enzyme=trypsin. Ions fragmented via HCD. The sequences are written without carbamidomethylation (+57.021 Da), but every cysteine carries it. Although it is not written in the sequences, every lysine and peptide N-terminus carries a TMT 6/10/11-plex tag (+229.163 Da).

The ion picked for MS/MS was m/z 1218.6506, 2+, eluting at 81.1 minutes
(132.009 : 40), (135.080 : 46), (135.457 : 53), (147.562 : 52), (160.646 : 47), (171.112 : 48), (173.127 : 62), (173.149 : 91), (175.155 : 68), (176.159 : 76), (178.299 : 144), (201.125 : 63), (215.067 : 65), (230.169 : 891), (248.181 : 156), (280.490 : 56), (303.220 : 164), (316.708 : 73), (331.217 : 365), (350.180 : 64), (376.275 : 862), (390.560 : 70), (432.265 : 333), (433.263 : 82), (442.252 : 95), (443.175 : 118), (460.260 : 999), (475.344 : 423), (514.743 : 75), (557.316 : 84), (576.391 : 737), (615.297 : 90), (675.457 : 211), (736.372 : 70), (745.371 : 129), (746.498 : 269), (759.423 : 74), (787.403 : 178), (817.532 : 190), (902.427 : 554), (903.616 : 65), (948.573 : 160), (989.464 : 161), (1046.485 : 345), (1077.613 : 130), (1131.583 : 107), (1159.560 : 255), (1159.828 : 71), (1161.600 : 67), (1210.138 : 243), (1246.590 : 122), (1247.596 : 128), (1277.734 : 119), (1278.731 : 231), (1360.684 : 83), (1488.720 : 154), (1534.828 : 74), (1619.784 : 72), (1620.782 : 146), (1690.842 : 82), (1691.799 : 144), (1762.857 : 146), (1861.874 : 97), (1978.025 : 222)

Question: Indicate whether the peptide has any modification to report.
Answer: None to report.

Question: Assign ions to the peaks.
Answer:
171.112 GI internal
173.127 IS-CO internal
201.125 IS internal
230.169 tag ion
303.220 a1
331.217 b1
376.275 y1
432.265 a2
442.252 b2-H2O
443.175 PTED internal
460.260 b2
475.344 y2
557.316 b3
576.391 y3
675.457 y4
746.498 y5
759.423 y13-NH3++
787.403 b5
817.532 y6
902.427 b6
948.573 y7
989.464 b7
1046.485 b8
1077.613 y8
1159.560 b9
1210.138 parent-NH3++
1246.590 b10
1247.596 b10 M+1
1277.734 y10
1488.720 b12
1619.784 b13

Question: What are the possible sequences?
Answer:
1) TEPTEDSGISLEMAAVTVK (99%)

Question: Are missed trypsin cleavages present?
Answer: No missed sites.